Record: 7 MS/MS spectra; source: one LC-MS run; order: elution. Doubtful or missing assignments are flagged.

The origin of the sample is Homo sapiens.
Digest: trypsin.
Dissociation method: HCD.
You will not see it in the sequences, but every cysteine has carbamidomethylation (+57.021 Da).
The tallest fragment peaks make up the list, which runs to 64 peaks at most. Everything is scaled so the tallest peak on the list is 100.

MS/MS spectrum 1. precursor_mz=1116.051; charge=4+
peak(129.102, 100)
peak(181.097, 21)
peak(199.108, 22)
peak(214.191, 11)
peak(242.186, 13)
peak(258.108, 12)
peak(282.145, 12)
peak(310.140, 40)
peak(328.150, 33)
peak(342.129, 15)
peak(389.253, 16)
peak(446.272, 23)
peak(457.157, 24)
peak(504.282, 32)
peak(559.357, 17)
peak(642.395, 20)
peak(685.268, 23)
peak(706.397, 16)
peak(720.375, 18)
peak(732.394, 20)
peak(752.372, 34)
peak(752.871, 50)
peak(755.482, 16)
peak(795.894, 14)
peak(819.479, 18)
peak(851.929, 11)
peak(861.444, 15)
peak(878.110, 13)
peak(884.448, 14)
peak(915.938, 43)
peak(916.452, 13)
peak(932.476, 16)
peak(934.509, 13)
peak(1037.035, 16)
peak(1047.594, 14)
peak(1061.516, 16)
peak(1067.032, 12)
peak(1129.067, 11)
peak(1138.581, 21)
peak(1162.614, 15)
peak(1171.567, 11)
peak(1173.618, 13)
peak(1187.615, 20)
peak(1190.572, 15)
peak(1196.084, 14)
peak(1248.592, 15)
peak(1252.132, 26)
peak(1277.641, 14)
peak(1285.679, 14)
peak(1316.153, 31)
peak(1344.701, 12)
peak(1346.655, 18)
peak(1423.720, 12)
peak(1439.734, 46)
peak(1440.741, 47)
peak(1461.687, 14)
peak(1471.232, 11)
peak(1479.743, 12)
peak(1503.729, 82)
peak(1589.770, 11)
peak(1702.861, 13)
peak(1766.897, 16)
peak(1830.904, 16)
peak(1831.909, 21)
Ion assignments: 129.102 = y1-H2O, 181.097 = PT-H2O internal, 199.108 = PT internal, 214.191 = a2, 242.186 = b2, 258.108 = QE internal, 310.140 = EPT-H2O internal, 328.150 = EPT internal, 342.129 = PED internal, 389.253 = b3, 446.272 = y4, 457.157 = PEDD internal, 504.282 = b4, 559.357 = y5, 642.395 = y6-CH4SO, 685.268 = PEDDLD internal, 706.397 = y6, 720.375 = y13-CH4SO^2+, 732.394 = b6, 752.372 = y13^2+, 752.871 = y13^2+ 13C, 755.482 = y7-CH4SO, 819.479 = y7, 851.929 = b15^2+, 861.444 = b7, 915.938 = y16^2+, 932.476 = b8, 934.509 = y8, 1037.035 = b18^2+, 1047.594 = y9, 1061.516 = b9, 1129.067 = b20-H2O^2+, 1162.614 = y10, 1187.615 = b21^2+, 1190.572 = b10, 1277.641 = y11, 1316.153 = b23^2+, 1346.655 = b12, 1439.734 = y13-CH4SO, 1440.741 = y13-CH4SO 13C, 1471.232 = b26-NH3^2+, 1479.743 = b26^2+, 1503.729 = y13, 1589.770 = b14, 1702.861 = b15, 1830.904 = y16, 1831.909 = y16 13C
Likeliest peptide: KIFDIDEAEEGVKDLKIESDVQEPTEPEDDLDIM[Oxidation]LGNKK
Chance of being right: 99%
From protein: Eukaryotic translation initiation factor 2 subunit 2 (EIF2S2, P20042)
Taxon: Homo sapiens

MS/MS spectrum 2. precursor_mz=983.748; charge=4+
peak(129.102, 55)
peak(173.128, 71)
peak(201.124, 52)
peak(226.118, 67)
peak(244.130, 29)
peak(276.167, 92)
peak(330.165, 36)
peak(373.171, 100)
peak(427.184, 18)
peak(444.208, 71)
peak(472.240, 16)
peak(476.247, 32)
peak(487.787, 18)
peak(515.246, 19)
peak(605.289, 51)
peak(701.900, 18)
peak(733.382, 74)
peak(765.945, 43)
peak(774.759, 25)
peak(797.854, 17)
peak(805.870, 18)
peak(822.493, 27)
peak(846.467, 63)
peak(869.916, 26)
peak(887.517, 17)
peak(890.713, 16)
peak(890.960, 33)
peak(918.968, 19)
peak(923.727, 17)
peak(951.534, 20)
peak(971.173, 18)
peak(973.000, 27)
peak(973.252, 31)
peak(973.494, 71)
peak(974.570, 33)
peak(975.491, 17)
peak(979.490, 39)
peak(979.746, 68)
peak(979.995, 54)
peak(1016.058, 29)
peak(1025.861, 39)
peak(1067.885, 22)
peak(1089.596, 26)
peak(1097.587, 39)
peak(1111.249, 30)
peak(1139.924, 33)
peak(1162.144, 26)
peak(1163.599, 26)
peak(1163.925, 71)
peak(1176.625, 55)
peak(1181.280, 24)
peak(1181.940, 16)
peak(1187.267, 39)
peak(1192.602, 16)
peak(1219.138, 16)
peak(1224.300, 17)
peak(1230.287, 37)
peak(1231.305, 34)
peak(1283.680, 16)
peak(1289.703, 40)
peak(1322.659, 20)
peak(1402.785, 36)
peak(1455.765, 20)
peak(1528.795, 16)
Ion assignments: 173.128 = LS-CO internal, 201.124 = LS internal, 226.118 = b2-H2O, 244.130 = b2, 276.167 = y2, 373.171 = b3, 444.208 = b4, 476.247 = y4, 487.787 = y8^2+, 515.246 = b5, 605.289 = y5, 701.900 = y12^2+, 733.382 = y6, 765.945 = y13^2+, 774.759 = y19^3+, 805.870 = b14^2+, 822.493 = y14^2+, 846.467 = y7, 869.916 = b15^2+, 890.713 = y30^4+, 890.960 = y30^4+ 13C, 951.534 = y16^2+, 974.570 = y8, 979.490 = p-NH3^4+, 979.746 = p-NH3^4+ 13C, 979.995 = p-NH3^4+ 13C2, 1016.058 = y17^2+, 1067.885 = y26^3+, 1089.596 = y9, 1097.587 = y18^2+, 1139.924 = y28^3+, 1163.599 = y29^3+, 1163.925 = y29^3+ 13C, 1176.625 = y10, 1187.267 = y30^3+, 1219.138 = y20^2+, 1230.287 = y31^3+, 1283.680 = y21^2+, 1289.703 = y11, 1402.785 = y12, 1455.765 = y24^2+, 1528.795 = y25-NH3^2+
Likeliest peptide: [Carbamyl]-SLEAASEKYSEKEDKYEEEIKLLSDKLKEAETR
Chance of being right: 99%
From protein: Tropomyosin alpha-4 chain (TPM4, P67936)
Taxon: Homo sapiens

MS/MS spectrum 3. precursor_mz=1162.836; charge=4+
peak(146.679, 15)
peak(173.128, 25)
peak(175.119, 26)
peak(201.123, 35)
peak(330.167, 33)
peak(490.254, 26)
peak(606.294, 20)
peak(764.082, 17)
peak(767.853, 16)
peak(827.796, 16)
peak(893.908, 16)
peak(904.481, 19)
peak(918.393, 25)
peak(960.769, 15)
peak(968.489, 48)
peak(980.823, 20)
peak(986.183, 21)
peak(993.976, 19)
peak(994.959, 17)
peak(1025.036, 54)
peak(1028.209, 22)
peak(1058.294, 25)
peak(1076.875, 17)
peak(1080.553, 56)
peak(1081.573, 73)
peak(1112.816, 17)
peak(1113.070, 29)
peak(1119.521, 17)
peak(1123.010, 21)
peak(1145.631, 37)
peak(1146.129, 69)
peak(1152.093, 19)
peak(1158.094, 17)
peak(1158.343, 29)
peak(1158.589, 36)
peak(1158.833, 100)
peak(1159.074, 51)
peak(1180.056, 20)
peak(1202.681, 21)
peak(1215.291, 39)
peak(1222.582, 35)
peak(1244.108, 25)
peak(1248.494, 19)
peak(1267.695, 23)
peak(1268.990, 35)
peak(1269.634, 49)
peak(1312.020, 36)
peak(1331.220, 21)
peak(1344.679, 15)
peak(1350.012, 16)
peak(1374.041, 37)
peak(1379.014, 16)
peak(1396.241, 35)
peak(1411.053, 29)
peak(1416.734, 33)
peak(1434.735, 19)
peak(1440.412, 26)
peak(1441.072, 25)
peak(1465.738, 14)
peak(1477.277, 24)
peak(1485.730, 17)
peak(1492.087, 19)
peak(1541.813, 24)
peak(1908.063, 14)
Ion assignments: 173.128 = a2, 175.119 = y1, 201.123 = b2, 330.167 = b3, 490.254 = y8^2+, 764.082 = y19^3+, 968.489 = y16^2+, 993.976 = b17^2+, 1025.036 = y17^2+, 1081.573 = y18^2+, 1123.010 = b19^2+, 1145.631 = y19^2+, 1146.129 = y19^2+ 13C, 1158.094 = p-H2O^4+, 1158.343 = p-NH3^4+, 1158.589 = p-NH3^4+ 13C, 1158.833 = p-NH3^4+ 13C2, 1159.074 = p-NH3^4+ 13C3, 1268.990 = y31^3+, 1331.220 = y22^2+, 1350.012 = y33^3+, 1477.277 = y24^2+, 1485.730 = b25^2+
Likeliest peptide: SLEAQADKYSTKEDKYEEEIKLLEEKLKEAETRAEFAER at M+1
Chance of being right: 65%
Other possibilities: SLEAQ[Deamidated]ADKYSTKEDKYEEEIKLLEEKLKEAETRAEFAER (confidence 25%)
Deamidation and a 13C precursor both add about 1 Da.
From protein: Tropomyosin beta chain (TPM2, P07951)
Taxon: Homo sapiens

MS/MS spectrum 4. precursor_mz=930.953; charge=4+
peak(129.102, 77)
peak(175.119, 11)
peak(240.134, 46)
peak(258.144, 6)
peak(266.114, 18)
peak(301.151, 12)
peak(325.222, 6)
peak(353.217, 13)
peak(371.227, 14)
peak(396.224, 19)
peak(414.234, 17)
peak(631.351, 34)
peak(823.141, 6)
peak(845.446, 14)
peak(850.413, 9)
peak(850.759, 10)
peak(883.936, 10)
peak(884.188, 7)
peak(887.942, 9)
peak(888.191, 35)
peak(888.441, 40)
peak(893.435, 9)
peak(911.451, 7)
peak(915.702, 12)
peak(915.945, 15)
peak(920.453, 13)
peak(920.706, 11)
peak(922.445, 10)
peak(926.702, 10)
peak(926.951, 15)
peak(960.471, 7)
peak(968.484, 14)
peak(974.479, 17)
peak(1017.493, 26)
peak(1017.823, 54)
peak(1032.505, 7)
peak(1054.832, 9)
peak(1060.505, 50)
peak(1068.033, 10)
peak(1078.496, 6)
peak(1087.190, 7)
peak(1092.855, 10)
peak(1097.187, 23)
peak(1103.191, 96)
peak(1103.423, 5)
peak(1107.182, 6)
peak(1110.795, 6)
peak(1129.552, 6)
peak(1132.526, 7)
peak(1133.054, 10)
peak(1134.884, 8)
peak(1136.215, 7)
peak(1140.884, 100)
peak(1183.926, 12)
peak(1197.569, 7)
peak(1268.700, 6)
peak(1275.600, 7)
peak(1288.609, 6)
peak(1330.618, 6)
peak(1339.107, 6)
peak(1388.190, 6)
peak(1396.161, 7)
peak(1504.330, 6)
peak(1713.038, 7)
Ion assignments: 175.119 = y1, 301.151 = b2, 396.224 = b3-H2O, 414.234 = b3, 631.351 = y6, 845.446 = y8, 850.413 = y22^3+, 887.942 = y30^4+, 888.191 = y30^4+ 13C, 888.441 = y30^4+ 13C2, 926.702 = p-NH3^4+, 926.951 = p-NH3^4+ 13C, 960.471 = y9, 974.479 = y25^3+, 1017.493 = y26^3+, 1017.823 = y26^3+ 13C, 1032.505 = y18^2+, 1060.505 = y27^3+, 1068.033 = y19^2+, 1103.191 = y28^3+, 1140.884 = y29^3+
Likeliest peptide: [Carbamyl]-EKLQEEMLQREEAENTLQSFRQDVDNASLAR
Chance of being right: 80%
Other possibilities: EK[Carbamyl]LQEEMLQREEAENTLQSFRQDVDNASLAR (confidence 5%)
The doubt is over which residue is modified.
From protein: Vimentin (VIM, P08670)
Taxon: Homo sapiens

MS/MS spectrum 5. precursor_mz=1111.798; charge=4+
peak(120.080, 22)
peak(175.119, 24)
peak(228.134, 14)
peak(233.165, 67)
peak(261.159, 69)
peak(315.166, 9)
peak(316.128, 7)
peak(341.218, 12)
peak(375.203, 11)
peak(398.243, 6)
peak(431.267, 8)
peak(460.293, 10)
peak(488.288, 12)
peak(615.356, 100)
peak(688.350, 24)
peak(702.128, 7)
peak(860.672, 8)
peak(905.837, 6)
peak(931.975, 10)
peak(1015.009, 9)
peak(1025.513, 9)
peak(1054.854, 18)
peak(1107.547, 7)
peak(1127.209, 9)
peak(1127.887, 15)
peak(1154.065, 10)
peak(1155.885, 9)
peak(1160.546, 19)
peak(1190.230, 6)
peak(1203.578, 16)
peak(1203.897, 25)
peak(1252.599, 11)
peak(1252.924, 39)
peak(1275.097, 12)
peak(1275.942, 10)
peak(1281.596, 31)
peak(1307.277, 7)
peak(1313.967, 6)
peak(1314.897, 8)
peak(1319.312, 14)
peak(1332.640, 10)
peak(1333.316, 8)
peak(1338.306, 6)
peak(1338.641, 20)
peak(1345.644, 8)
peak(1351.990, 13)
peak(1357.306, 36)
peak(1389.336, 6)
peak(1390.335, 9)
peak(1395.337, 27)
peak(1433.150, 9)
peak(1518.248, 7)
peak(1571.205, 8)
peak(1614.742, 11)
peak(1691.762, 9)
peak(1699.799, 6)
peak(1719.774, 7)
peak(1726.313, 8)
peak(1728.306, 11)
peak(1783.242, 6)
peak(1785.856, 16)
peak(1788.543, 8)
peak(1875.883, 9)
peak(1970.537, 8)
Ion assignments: 120.080 = imm(F), 175.119 = y1, 228.134 = IGG internal, 233.165 = a2, 261.159 = b2, 315.166 = GGLS internal, 341.218 = IGGL internal, 375.203 = FIGG internal, 431.267 = b4, 460.293 = a5, 488.288 = b5, 615.356 = y5, 688.350 = y11^2+, 931.975 = y16^2+, 1054.854 = y26^3+, 1160.546 = y29^3+, 1203.578 = y30^3+, 1252.599 = y31^3+, 1252.924 = y31^3+ 13C, 1281.596 = y32^3+, 1319.312 = y33^3+, 1338.306 = y34^3+, 1338.641 = y34^3+ 13C, 1357.306 = y35^3+, 1614.742 = b28^2+
Likeliest peptide: LFIGGLSFETTDESLRSHFEQWGTLTDCVVMRDPNTKR at M+1
Chance of being right: 90%

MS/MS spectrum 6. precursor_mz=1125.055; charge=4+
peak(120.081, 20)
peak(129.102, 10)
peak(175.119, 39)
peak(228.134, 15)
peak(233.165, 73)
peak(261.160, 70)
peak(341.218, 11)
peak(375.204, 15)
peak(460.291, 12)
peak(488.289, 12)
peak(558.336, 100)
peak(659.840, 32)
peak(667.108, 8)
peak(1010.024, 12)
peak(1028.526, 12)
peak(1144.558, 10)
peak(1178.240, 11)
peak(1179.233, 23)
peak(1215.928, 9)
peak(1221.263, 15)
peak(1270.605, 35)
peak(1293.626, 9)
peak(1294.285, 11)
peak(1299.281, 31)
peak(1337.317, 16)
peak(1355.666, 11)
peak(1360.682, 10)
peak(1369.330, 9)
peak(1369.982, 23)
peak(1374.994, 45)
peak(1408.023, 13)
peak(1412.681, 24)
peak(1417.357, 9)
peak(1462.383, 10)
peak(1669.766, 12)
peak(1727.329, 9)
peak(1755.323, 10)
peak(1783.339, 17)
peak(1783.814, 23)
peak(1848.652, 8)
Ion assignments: 120.081 = imm(F), 175.119 = y1, 228.134 = IGG internal, 233.165 = a2, 261.160 = b2, 341.218 = IGGL internal, 375.204 = FIGG internal, 460.291 = a5, 488.289 = b5, 558.336 = y5, 659.840 = y11^2+, 1010.024 = y17^2+, 1144.558 = y28^3+, 1178.240 = y29^3+, 1221.263 = y30^3+, 1299.281 = y32^3+, 1374.994 = y35^3+, 1412.681 = y36^3+, 1669.766 = b28^2+
Likeliest peptide: LFIGGLSFETTEESLRNYYEQWGKLTDCVVMRDPASKR at M+1
Chance of being right: 75%
Other possibilities: LFIGGLSFETTEESLRN[Deamidated]YYEQWGKLTDCVVMRDPASKR (confidence 10%); LFIGGLSFETTEESLRNYYEQ[Deamidated]WGKLTDCVVMRDPASKR (confidence 5%)
From protein: Heterogeneous nuclear ribonucleoproteins A2/B1 (HNRNPA2B1, P22626)
Taxon: Homo sapiens

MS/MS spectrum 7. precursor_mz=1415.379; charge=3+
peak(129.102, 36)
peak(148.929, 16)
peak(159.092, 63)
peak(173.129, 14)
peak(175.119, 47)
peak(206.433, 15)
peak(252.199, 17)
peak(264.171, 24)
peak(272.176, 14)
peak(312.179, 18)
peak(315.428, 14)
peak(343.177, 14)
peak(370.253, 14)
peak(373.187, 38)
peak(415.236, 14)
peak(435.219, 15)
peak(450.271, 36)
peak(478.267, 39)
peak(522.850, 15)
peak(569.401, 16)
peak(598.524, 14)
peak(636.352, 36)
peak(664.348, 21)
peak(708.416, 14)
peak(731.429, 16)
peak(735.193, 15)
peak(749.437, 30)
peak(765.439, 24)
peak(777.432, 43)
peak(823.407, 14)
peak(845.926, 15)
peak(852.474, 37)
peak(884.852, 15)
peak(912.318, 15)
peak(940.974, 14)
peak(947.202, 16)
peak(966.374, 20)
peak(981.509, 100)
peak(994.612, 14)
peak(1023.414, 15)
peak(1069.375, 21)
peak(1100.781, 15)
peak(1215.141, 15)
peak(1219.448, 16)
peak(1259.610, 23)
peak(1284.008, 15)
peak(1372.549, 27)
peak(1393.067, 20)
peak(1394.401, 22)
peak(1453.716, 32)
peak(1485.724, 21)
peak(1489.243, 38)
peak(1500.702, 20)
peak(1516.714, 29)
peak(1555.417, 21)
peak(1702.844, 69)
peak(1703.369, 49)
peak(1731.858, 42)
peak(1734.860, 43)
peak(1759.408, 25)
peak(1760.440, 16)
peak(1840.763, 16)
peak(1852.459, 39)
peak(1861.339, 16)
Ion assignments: 159.092 = imm(W), 175.119 = y1, 264.171 = a2, 312.179 = y2, 373.187 = SVW internal, 450.271 = a4, 478.267 = b4, 636.352 = a5, 664.348 = b5, 708.416 = y6, 749.437 = a6, 765.439 = y7, 777.432 = b6, 852.474 = y8, 981.509 = y9, 1259.610 = y11, 1516.714 = y13, 1731.858 = y15
Likeliest peptide: KYSVWIGGSILASLSTFQQM[Oxidation]WISKQEYDESGPSIVHR
Chance of being right: 90%